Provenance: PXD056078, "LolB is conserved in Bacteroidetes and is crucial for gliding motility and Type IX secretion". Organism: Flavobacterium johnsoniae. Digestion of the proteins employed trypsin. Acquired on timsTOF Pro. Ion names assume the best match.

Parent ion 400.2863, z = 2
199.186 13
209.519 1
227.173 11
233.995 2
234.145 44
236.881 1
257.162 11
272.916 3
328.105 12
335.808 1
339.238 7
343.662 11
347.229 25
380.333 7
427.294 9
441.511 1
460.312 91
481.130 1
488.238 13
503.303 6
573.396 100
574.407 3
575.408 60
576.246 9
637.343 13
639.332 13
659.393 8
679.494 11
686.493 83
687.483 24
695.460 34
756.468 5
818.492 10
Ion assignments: {"b_2": 227.173, "y_2": 234.145, "y_3": 347.229, "internal-LILS": 427.294, "y_4": 460.312, "y_5": 573.396}
Possible peptides:
  LILILSK [more likely than not, 80%]
  LLLILSK [less likely, 15%]
Neutral mass: 798.558 Da